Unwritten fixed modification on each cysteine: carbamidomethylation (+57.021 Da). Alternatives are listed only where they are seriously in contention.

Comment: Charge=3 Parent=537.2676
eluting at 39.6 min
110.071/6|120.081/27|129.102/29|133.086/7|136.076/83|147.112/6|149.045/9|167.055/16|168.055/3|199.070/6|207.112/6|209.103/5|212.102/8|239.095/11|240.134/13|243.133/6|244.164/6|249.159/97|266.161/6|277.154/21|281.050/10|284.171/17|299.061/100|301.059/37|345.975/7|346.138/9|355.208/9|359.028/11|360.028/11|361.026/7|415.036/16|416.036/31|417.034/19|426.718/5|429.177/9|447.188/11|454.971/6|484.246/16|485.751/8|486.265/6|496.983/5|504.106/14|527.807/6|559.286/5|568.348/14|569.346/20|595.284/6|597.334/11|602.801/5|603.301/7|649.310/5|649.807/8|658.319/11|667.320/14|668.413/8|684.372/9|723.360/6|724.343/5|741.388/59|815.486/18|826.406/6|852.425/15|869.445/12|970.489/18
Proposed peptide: YIESFTQGSIEAHK (prob. 0.99)
Modified residues: none | Chemical formula: C72H108N18O24 | Calculated monoisotopic mass: 1608.7784 Da | Error: +1.6 ppm | Explained intensity: 51% | Source protein: Dipeptidyl peptidase 3 (DPP3, Q9NY33) | Residues: 281-294 | Taxon: Homo sapiens
Fragment annotation: {"y1": 147.112, "y2": 284.171, "y3": 355.208, "y4": 484.246, "y5": 597.334, "y6": 684.372, "y7": 741.388, "y8": 869.445, "y9": 970.489, "y9 2+": 485.751, "y10 2+": 559.286, "y11 2+": 602.801, "y12 2+": 667.320, "b2": 277.154, "y1-H2O": 129.102, "y2-H2O": 266.161, "y8-NH3": 852.425, "y8-NH3 2+": 426.718, "y12-H2O 2+": 658.319, "a2": 249.159, "AH internal": 209.103, "IE internal": 243.133, "Imm-H": 110.071, "Imm-F": 120.081, "Imm-Y": 136.076, "y11 2+ M+1": 603.301}

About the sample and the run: Taxonomy: Homo sapiens. Fragmentation technique: HCD.